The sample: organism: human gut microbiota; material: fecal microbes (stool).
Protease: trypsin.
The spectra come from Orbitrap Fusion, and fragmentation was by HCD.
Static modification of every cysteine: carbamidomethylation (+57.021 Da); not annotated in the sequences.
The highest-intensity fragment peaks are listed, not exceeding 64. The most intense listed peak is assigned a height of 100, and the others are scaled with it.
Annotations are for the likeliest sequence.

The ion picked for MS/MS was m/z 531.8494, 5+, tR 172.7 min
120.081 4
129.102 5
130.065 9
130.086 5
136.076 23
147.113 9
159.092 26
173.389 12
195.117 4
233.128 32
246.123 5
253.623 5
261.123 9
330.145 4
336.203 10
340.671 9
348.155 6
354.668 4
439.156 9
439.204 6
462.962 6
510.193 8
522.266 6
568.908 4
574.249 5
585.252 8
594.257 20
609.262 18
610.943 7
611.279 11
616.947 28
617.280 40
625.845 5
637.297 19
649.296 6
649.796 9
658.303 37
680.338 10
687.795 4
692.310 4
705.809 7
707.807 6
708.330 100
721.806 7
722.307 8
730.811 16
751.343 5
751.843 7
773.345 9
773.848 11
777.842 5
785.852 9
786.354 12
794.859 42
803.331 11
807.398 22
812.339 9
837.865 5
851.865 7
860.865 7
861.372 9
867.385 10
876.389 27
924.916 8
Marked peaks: [(147.113, "y1 +K"), (658.303, "y10++"), (751.343, "y11++ +W"), (794.859, "y12++ +S"), (876.389, "y13++ +Y"), (924.916, "y14++ +P"), (336.203, "b3 +VVH"), (522.266, "b5 +GE"), (637.297, "b6 +D"), (708.330, "b7 +A"), (354.668, "b7++"), (807.398, "b8 +V"), (129.102, "y1-H2O"), (130.086, "y1-NH3"), (649.296, "y10-H2O++"), (785.852, "y12-H2O++"), (867.385, "y13-H2O++"), (680.338, "a7"), (233.128, "internal PY-CO"), (261.123, "internal PY"), (330.145, "internal PYS-H2O"), (348.155, "internal PYS"), (439.156, "internal HGED"), (136.076, "imm. Y"), (159.092, "imm. W"), (649.796, "y10-H2O++ M+1"), (751.843, "y11++ M+1"), (786.354, "y12-H2O++ M+1")]
Leading candidate: VVHGEDAVPYSWPWQVSLQYEK and a calcium ion in place of two protons (+37.947 Da), position not fixed by the fragments
Confidence: 40%
Measured neutral mass: 2654.211 Da